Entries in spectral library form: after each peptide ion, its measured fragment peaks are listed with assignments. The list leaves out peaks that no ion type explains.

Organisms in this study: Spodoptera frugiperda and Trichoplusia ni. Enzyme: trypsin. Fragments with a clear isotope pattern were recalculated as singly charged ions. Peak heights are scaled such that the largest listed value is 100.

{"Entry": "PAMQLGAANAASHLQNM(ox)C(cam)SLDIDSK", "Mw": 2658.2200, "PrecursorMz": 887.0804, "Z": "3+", "x": [110.072, 129.102, 130.086, 141.102, 147.113, 169.097, 186.088, 201.123, 203.085, 214.155, 216.134, 234.145, 242.150, 257.124, 260.107, 300.138, 331.144, 349.172, 373.189, 400.202, 428.196, 462.255, 513.287, 541.281, 577.283, 652.317, 690.369, 777.399, 937.432, 1020.472, 1059.984, 1134.511, 1198.509, 1220.591, 1262.574, 1309.539, 1375.651, 1439.645, 1512.716, 1599.744, 1663.748, 1926.903, 1990.906, 2054.959, 2168.029, 2232.033], "rel": [19, 22, 8, 46, 17, 100, 4, 5, 4, 5, 10, 66, 8, 5, 26, 30, 8, 32, 5, 9, 45, 24, 10, 13, 19, 4, 6, 8, 7, 8, 4, 7, 6, 5, 6, 4, 7, 5, 7, 7, 7, 5, 6, 16, 10, 8], "assignment": ["imm. H", "y1-18", "y1-17", "a2", "y1", "b2", "internal AN", "internal SL", "internal AM", "internal QL-28", "y2-18", "y2", "internal QL", "internal AAN", "internal MQ", "b3", "internal AMQ", "y3", "internal MQL", "a4", "b4", "y4", "a5", "b5", "y5", "b7-17", "y6", "y7", "y8", "y9-64", "y20(2+)", "y10-64", "y10", "b13", "y11-64", "y11-17", "y12-64", "y12", "y13-64", "y14-64", "y14", "y18-64", "y18", "y20-64", "y21-64", "y21"]}
How sure: very high, 99%

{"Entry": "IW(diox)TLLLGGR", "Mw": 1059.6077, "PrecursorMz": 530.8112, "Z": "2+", "x": [158.092, 175.119, 272.132, 289.161, 328.222, 332.160, 402.246, 415.196, 433.208, 515.330, 628.412, 729.460, 930.507, 947.529], "rel": [13, 43, 10, 30, 11, 23, 41, 14, 20, 41, 26, 100, 18, 33], "assignment": ["y1-17", "y1", "y3-17", "y3", "internal TLL", "b2", "y4", "b3-18", "b3", "y5", "y6", "y7", "y8-17", "y8"]}
How sure: high, 90%